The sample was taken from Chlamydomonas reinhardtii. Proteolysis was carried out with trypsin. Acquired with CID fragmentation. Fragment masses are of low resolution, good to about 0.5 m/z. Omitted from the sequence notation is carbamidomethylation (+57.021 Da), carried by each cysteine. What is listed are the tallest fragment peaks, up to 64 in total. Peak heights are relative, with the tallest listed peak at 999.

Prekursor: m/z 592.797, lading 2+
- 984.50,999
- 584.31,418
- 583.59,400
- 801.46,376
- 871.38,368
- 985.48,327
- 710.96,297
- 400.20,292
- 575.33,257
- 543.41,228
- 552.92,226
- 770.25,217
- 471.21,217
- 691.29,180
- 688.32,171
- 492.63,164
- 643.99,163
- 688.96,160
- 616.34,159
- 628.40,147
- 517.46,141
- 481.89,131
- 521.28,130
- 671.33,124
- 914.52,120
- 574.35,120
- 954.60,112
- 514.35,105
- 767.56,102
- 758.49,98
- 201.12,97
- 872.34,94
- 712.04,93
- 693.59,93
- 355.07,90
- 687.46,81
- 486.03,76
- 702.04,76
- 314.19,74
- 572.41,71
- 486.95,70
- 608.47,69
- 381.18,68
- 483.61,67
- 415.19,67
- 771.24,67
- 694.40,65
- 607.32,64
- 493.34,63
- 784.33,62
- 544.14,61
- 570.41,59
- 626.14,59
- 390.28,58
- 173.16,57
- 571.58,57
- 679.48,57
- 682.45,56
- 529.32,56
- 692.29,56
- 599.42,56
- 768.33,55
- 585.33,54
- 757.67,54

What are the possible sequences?
TVLTYDDVMK [99%]

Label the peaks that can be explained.
173.16 = a2, 201.12 = b2, 314.19 = b3, 415.19 = b4, 583.59 = p-H2O 2+, 607.32 = y5, 770.25 = y6, 771.24 = y6 13C, 871.38 = y7, 872.34 = y7 13C, 984.50 = y8, 985.48 = y8 13C

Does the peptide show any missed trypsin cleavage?
Missed sites: 0.